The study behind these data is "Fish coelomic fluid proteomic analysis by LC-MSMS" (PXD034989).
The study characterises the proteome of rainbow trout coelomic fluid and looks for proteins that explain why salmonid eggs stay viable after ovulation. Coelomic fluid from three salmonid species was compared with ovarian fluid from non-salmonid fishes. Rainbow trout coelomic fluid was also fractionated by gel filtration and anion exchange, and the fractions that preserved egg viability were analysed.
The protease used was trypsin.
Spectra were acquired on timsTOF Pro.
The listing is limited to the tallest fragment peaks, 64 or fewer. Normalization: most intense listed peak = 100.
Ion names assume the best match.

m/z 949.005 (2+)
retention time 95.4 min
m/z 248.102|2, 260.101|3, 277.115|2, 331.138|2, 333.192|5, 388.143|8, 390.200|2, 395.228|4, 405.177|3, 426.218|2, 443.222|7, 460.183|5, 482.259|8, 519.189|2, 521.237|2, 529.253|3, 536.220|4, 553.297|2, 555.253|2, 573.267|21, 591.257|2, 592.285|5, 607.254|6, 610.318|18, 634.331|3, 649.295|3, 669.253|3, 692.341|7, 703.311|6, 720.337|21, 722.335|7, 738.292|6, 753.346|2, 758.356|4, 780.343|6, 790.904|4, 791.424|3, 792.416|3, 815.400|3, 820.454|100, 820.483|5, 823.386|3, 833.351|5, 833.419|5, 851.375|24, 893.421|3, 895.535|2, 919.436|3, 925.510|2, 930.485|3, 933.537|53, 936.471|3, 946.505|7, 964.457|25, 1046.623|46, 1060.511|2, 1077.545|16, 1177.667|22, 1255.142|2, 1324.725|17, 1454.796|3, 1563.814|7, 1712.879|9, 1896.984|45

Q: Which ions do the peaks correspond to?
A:
395.228  y3 +TFK
482.259  y4 +S
553.297  y5 +A
610.318  y6 +G
820.454  y8 +PI
933.537  y9 +L
1046.623  y10 +I
1177.667  y11 +M
1324.725  y12 +F
791.424  y14(2+) +QE
1712.879  y15 +M
573.267  b5
720.337  b6 +F
851.375  b7 +M
964.457  b8 +I
1077.545  b9 +L
1563.814  y14-H2O
426.218  b4-H2O
555.253  b5-H2O
703.311  b6-NH3
1060.511  b9-NH3
692.341  a6
823.386  a7
936.471  a8
1896.984  precursor
277.115  int. EF
405.177  int. QEF
460.183  int. AMQE
536.220  int. MQEF

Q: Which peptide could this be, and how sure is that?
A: LAMQEFMILPIGASTFK
Probability: 0.99